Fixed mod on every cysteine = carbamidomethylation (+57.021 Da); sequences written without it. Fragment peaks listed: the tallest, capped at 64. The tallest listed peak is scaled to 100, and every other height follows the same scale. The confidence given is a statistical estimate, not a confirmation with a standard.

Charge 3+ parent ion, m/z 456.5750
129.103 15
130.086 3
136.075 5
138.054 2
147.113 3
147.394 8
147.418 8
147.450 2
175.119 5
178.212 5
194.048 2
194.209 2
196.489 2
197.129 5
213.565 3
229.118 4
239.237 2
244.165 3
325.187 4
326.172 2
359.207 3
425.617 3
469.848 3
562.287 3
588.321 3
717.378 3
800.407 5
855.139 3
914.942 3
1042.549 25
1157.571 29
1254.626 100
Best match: LPDSLRQPCGPK
How sure: 0.90
Runners-up: none close
Calculated mass: 1366.7027 Da | Intensity explained: 67% | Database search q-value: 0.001 | Protein match: Uncharacterized protein LOC113497482 (LOC113497482, A0A7E5VX33) | Position in protein: 40-51 | Taxon: Trichoplusia ni | Observed mass: 1366.703 Da
Annotated peaks:
147.113,y1
244.165,y2
1042.549,y9
1157.571,y10
1254.626,y11
326.172,b3
129.103,y1-H2O
130.086,y1-NH3

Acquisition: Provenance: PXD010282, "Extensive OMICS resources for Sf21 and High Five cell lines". Species in the dataset: Spodoptera frugiperda and Trichoplusia ni. Proteins were cut into peptides with trypsin. Multiply charged fragments may be listed at their singly charged m/z, since the data were charge-deconvoluted.